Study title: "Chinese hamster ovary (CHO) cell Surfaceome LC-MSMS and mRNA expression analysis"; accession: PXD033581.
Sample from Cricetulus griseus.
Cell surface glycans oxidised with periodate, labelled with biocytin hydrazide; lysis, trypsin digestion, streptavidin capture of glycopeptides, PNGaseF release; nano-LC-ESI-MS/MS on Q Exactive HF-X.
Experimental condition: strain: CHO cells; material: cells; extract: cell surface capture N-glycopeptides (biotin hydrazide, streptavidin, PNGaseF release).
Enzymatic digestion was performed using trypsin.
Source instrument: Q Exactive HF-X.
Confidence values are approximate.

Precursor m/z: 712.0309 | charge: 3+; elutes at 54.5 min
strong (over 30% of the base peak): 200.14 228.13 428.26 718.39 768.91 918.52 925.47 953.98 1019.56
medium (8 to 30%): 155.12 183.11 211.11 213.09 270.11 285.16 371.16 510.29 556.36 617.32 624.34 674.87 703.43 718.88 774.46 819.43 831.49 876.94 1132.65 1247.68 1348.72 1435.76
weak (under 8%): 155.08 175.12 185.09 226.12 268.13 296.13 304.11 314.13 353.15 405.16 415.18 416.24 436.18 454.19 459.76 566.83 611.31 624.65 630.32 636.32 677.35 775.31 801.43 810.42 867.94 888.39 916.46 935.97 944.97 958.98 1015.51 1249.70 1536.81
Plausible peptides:
- NLGPN(deam)TTSTN(deam)ITSGAFKPGVR	secure
Modified residues: deamidation on N5 and deamidation on N10
Elemental formula: C91H148N26O33
Calculated monoisotopic mass: 2133.0702 Da
Error: +0.3 ppm
Explained intensity: 83%
Bonds covered: 17 of 20
Organism: Cricetulus griseus
Precursor neutral mass: 2133.071 Da
Residues whose order the peaks leave open: N1-L2, P18-V20
Labelled peaks:
* 155.08 = int(GP)
* 175.12 = y1
* 185.09 = int(PN(deam)-CO)
* 200.14 = a2
* 211.11 = b2-NH3
* 213.09 = int(PN(deam))
* 228.13 = b2
* 268.13 = b3-NH3
* 270.11 = int(GPN(deam))
* 285.16 = b3
* 296.13 = int(PN(deam)T-H2O)
* 304.11 = int(STN(deam))
* 314.13 = int(PN(deam)T)
* 371.16 = int(GPN(deam)T)
* 405.16 = int(N(deam)TTS)
* 415.18 = int(PN(deam)TT)
* 416.24 = y8++
* 428.26 = y4
* 459.76 = y9++
* 510.29 = y10++
* 556.36 = y5
* 566.83 = y11++
* 617.32 = y18+++
* 624.34 = y12++
* 636.32 = y19+++
* 674.87 = y13++
* 703.43 = y6
* 768.91 = y15++
* 774.46 = y7
* 810.42 = y16-H2O++
* 819.43 = y16++
* 831.49 = y8
* 867.94 = y17-H2O++
* 876.94 = y17++
* 916.46 = y18-H2O++
* 918.52 = y9
* 925.47 = y18++
* 944.97 = y19-H2O++
* 953.98 = y19++
* 1019.56 = y10
* 1132.65 = y11
* 1247.68 = y12
* 1348.72 = y13
* 1435.76 = y14
* 1536.81 = y15